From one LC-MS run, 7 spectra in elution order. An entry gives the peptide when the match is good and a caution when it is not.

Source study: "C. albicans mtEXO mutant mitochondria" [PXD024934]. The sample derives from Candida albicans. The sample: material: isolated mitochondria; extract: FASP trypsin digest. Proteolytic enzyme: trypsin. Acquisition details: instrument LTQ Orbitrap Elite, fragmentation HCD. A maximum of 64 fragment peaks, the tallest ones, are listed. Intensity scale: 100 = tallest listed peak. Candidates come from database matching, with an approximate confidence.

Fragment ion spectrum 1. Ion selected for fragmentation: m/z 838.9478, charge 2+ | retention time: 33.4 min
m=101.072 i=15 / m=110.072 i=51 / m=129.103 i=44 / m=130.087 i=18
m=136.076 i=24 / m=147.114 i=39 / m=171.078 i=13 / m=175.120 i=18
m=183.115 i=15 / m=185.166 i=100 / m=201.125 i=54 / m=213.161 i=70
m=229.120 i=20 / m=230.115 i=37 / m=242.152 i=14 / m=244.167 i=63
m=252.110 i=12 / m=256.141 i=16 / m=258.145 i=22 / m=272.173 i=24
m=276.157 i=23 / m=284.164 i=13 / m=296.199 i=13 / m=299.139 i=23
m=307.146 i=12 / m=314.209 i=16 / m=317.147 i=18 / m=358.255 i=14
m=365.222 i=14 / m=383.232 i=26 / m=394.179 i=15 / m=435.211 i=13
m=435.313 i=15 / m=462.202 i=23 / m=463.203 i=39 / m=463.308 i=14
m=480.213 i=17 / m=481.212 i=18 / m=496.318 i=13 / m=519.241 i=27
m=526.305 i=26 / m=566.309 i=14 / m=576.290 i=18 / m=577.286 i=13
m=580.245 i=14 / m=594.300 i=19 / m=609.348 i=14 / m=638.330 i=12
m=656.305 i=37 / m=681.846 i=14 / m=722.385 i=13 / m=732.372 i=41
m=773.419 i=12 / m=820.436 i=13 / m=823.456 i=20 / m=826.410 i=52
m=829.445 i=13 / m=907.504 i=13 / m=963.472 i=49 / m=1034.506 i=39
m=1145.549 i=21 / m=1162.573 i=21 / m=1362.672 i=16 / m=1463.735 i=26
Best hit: LVTSLQAHGIHNEEK at M+1
Probability: 0.99
Not ruled out: none close
PTMs: none
Calculated mass: 1674.8689 Da
Share of listed intensity explained: 59%
Cleavages seen: 12 of 14
Source protein: Eukaryotic translation initiation factor 3 subunit I (TIF34, Q5AI86)
Protein positions: 185-199
Order not fixed by the main ion series: L1-V2, N12-E13
Annotated peaks: 101.072 -> imm Q | 110.072 -> imm H | 129.103 -> y1-H2O+ | 130.087 -> y1-NH3+ | 147.114 -> y1+ | 183.115 -> int. VT-H2O | 185.166 -> a2+ | 201.125 -> int. VT | 213.161 -> b2+ | 242.152 -> int. LQ | 252.110 -> int. HN | 258.145 -> y2-H2O+ | 276.157 -> y2+ | 296.199 -> b3-H2O+ | 314.209 -> b3+ | 383.232 -> b4-H2O+ | 496.318 -> b5-H2O+ | 519.241 -> y4+ | 638.330 -> y11++ | 656.305 -> y5+ | 681.846 -> y12++ | 732.372 -> y13++ | 826.410 -> y7+ | 829.445 -> p-H2O++ | 907.504 -> b9+ | 963.472 -> y8+ | 1034.506 -> y9+ | 1145.549 -> y10-NH3+ | 1162.573 -> y10+ | 1362.672 -> y12+ | 1463.735 -> y13+

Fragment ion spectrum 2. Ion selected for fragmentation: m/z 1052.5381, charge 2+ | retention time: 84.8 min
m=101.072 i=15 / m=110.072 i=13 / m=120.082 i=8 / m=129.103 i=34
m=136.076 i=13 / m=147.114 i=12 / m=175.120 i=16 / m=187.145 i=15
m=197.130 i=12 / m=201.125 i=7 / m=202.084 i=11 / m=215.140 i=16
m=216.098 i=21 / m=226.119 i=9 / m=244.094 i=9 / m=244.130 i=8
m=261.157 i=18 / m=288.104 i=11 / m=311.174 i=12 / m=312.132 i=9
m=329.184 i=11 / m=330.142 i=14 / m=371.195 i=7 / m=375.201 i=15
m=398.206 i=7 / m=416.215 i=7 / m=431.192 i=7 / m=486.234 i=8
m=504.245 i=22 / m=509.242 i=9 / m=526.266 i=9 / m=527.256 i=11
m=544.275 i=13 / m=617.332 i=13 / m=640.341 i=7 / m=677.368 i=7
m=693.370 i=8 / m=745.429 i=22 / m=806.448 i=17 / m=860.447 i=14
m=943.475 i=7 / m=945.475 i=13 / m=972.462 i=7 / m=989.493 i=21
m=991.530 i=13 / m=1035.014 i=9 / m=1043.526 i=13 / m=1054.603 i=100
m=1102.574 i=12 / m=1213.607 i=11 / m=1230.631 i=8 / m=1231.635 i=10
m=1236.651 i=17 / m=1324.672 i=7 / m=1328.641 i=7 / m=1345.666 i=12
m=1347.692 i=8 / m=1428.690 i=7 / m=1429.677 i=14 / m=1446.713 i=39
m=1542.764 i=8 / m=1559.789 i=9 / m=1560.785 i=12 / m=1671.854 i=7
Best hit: ITNSQLTDQIEDKIENNK at M+1
Probability: 0.99
Not ruled out: none close
PTMs: none
Calculated mass: 2102.0491 Da
Share of listed intensity explained: 65%
Cleavages seen: 16 of 17
Source protein: FACT complex subunit SPT16 (CDC68, Q5A1D5)
Protein positions: 212-229
Order not fixed by the main ion series: I1-T2
Annotated peaks: 101.072 -> imm Q | 129.103 -> y1-H2O+ | 147.114 -> y1+ | 187.145 -> a2+ | 197.130 -> b2-H2O+ | 202.084 -> int. NS | 215.140 -> b2+ | 216.098 -> int. TN | 244.094 -> int. DQ | 244.130 -> y2-NH3+ | 261.157 -> y2+ | 311.174 -> b3-H2O+ | 312.132 -> int. NSQ-H2O | 329.184 -> b3+ | 330.142 -> int. NSQ | 371.195 -> int. QIE | 375.201 -> y3+ | 398.206 -> b4-H2O+ | 416.215 -> b4+ | 431.192 -> int. TNSQ | 486.234 -> y4-H2O+ | 504.245 -> y4+ | 526.266 -> b5-H2O+ | 527.256 -> b5-NH3+ | 544.275 -> b5+ | 617.332 -> y5+ | 640.341 -> b6-NH3+ | 745.429 -> y6+ | 860.447 -> y7+ | 972.462 -> y8-NH3+ | 989.493 -> y8+ | 1043.526 -> p-NH3++ | 1102.574 -> y9+ | 1213.607 -> y10-NH3+ | 1230.631 -> y10+ | 1231.635 -> y10+ iso1 | 1328.641 -> y11-NH3+ | 1345.666 -> y11+ | 1428.690 -> y12-H2O+ | 1429.677 -> y12-NH3+ | 1446.713 -> y12+ | 1542.764 -> y13-NH3+ | 1559.789 -> y13+ | 1560.785 -> y13+ iso1

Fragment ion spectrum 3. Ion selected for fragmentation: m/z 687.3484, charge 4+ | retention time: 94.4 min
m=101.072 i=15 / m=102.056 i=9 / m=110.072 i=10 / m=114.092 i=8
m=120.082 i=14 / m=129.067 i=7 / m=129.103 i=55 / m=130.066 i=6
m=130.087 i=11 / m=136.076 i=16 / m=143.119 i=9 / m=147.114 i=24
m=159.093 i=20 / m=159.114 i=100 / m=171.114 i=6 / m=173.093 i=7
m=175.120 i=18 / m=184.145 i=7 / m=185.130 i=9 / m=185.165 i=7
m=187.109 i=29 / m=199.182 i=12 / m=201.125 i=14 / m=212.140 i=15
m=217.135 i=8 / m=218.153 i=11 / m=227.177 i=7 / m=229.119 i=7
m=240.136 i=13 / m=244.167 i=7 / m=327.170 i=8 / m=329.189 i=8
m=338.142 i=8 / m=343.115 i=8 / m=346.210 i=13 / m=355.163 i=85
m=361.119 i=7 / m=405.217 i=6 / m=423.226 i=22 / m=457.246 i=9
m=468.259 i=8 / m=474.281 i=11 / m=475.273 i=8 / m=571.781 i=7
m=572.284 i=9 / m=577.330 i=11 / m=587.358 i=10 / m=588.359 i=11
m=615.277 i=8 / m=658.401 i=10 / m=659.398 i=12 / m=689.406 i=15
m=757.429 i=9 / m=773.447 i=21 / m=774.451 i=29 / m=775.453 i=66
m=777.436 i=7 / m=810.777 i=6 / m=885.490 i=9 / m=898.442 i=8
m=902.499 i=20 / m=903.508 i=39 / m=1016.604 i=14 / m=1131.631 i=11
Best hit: SVEC(+57.02)AIIDHGFEQGWIKPTPPAHR at M+1
Probability: 0.55
Not ruled out: none close
Annotated peaks: 101.072 -> imm Q | 102.056 -> imm E | 110.072 -> imm H | 120.082 -> imm F | 159.093 -> imm W | 159.114 -> a2+ | 175.120 -> y1+ | 187.109 -> b2+ | 361.119 -> int. EC(+57.02)A | 577.330 -> y5+ | 615.277 -> b11++ | 885.490 -> y8-H2O+ | 903.508 -> y8+ | 1016.604 -> y9+

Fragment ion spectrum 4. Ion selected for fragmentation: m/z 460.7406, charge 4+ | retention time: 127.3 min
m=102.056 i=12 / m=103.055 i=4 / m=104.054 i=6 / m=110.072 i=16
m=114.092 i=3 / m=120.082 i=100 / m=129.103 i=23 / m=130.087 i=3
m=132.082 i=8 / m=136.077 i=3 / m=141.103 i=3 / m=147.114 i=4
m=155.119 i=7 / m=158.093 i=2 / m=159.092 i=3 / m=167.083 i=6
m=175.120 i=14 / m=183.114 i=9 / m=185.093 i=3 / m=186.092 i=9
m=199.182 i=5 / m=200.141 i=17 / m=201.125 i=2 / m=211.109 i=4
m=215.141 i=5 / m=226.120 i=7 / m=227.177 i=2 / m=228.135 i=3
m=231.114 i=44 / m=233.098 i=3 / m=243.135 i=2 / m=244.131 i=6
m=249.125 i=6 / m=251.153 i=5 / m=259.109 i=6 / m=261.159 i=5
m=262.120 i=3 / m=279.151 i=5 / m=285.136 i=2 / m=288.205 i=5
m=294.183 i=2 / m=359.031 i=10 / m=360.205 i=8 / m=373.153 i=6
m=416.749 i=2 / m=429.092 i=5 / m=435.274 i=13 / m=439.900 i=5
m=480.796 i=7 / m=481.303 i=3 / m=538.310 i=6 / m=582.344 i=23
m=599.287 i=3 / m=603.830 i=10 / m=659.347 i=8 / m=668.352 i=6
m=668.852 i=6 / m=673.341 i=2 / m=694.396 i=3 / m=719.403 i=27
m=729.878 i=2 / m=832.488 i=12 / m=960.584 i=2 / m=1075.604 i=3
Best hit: EFNIEMDKLHFFLR at M+1
Probability: 0.99
Not ruled out: none close
PTMs: none
Calculated mass: 1837.9185 Da
Share of listed intensity explained: 64%
Cleavages seen: 10 of 13
Source protein: Mitochondrial 54S ribosomal protein YmL20 (CAALFM_C503410CA, Q59QT4)
Protein positions: 127-140
Order not fixed by the main ion series: E1-I4
Annotated peaks: 102.056 -> a1+ | 104.054 -> imm M | 110.072 -> imm H | 120.082 -> imm F | 158.093 -> y1-NH3+ | 175.120 -> y1+ | 200.141 -> int. NI-CO | 215.141 -> int. IE-CO | 228.135 -> int. NI | 243.135 -> int. IE | 244.131 -> int. DK | 249.125 -> a2+ | 251.153 -> int. LH | 259.109 -> b2-H2O+ | 262.120 -> int. FN | 285.136 -> int. HF | 288.205 -> y2+ | 360.205 -> y5++ | 373.153 -> b3-H2O+ | 416.749 -> y6++ | 435.274 -> y3+ | 480.796 -> y7++ | 538.310 -> y8++ | 582.344 -> y4+ | 603.830 -> y9++ | 659.347 -> y10-H2O++ | 668.352 -> y10++ | 668.852 -> y10++ iso1 | 719.403 -> y5+ | 832.488 -> y6+ | 960.584 -> y7+ | 1075.604 -> y8+

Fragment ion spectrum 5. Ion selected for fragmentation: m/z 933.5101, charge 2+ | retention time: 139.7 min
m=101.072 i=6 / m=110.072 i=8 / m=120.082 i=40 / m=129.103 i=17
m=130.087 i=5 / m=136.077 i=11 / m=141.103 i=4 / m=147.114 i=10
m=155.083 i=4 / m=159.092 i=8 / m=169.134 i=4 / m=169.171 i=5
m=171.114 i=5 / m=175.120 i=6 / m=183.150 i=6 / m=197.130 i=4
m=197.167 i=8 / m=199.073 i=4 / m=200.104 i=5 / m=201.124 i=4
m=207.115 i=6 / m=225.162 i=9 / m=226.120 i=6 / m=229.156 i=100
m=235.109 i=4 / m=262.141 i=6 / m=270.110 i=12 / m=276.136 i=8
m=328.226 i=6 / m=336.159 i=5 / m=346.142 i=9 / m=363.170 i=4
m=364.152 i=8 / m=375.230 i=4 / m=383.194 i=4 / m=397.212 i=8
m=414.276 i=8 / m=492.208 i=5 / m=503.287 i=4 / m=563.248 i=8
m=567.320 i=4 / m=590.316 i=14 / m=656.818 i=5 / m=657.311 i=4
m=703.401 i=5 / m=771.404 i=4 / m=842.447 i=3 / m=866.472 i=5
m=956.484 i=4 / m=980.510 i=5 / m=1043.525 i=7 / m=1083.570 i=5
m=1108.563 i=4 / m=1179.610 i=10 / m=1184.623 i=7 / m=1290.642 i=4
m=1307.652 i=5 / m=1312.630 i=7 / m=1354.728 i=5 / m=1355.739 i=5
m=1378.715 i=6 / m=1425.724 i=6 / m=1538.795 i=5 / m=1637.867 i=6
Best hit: IKEWVDANSPGDLIVPL
Probability: 0.99
Not ruled out: none close
PTMs: none
Calculated mass: 1864.9935 Da
Share of listed intensity explained: 35%
Cleavages seen: 8 of 16
Source protein: Obg-like ATPase 1 (YBN5, A0A1D8PDE8)
Protein positions: 249-265
Specificity: one end was not made by the enzyme
Order not fixed by the main ion series: I1-D6, P10-D12, P16-L17
Annotated peaks: 159.092 -> imm W | 225.162 -> b2-NH3+ | 229.156 -> y2+ | 270.110 -> int. PGD | 328.226 -> y3+ | 383.194 -> int. PGDL | 656.818 -> b12++ | 771.404 -> b6+ | 842.447 -> b7+ | 956.484 -> b8+ | 1043.525 -> b9+ | 1312.630 -> b12+ | 1425.724 -> b13+ | 1538.795 -> b14+ | 1637.867 -> b15+

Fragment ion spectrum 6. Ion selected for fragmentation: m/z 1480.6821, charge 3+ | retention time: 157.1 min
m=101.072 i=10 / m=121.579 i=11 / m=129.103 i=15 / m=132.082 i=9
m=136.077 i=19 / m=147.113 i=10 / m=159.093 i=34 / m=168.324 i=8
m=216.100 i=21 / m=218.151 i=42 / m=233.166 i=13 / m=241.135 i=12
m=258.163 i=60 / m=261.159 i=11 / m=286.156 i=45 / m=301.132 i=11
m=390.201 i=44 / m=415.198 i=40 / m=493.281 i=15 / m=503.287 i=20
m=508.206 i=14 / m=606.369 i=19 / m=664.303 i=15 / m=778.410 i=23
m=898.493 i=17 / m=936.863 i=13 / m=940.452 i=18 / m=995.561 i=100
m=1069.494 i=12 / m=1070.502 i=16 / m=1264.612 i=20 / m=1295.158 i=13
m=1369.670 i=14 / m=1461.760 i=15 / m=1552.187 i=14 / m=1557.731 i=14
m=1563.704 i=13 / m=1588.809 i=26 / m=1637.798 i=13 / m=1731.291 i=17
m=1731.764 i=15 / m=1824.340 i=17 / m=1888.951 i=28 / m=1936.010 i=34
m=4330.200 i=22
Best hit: WVEYSQWN(+0.98)QDMSQVEPGWHYWLGYGTNTPPNALIGDAK at M+1
Probability: 0.45
Not ruled out: WVEYSQ(+0.98)WNQDMSQVEPGWHYWLGYGTNTPPNALIGDAK at M+1 - 0.10; WVEYSQWNQ(+0.98)DMSQVEPGWHYWLGYGTNTPPNALIGDAK at M+1 - 0.10; WVEYSQWNQDMSQ(+0.98)VEPGWHYWLGYGTNTPPNALIGDAK at M+1 - 0.10
Annotated peaks for the first candidate: 101.072 -> imm Q | 129.103 -> y1-H2O+ | 136.077 -> imm Y | 147.113 -> y1+ | 159.093 -> imm W | 216.100 -> int. SQ | 218.151 -> y2+ | 258.163 -> a2+ | 286.156 -> b2+ | 301.132 -> int. HY | 390.201 -> y4+ | 415.198 -> b3+ | 493.281 -> int. PPNAL | 503.287 -> y5+ | 508.206 -> int. EYSQ | 898.493 -> y9+ | 995.561 -> y10+ | 1264.612 -> y23++ | 1369.670 -> y25-H2O++ | 1588.809 -> y16+

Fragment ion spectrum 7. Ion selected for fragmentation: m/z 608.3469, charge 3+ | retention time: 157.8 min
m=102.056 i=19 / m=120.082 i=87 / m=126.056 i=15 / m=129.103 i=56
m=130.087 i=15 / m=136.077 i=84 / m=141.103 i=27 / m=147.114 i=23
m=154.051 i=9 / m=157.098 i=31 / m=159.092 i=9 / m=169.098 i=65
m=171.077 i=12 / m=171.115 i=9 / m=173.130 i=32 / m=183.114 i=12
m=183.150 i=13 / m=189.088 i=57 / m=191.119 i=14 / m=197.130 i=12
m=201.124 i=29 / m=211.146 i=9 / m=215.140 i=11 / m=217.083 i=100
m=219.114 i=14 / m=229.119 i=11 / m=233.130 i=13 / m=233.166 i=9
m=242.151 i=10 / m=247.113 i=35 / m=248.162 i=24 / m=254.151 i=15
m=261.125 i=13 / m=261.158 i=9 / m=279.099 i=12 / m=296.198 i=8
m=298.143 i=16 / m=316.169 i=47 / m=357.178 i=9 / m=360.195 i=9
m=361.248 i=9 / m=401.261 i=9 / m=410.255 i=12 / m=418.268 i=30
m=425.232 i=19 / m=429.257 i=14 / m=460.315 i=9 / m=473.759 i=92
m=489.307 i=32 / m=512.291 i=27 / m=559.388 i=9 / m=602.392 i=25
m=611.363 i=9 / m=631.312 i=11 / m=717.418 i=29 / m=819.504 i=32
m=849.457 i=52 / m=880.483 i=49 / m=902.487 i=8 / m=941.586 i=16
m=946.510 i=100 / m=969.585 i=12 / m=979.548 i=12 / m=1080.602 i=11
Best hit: ASLFATPAELPYVSLLK at M+3
Probability: 0.70
Not ruled out: none close
Annotated peaks: 102.056 -> imm E | 120.082 -> imm F | 129.103 -> y1-H2O+ | 130.087 -> y1-NH3+ | 136.077 -> imm Y | 147.114 -> y1+ | 254.151 -> b3-H2O+ | 410.255 -> y7++ | 460.315 -> y4+ | 559.388 -> y5+ | 819.504 -> y7+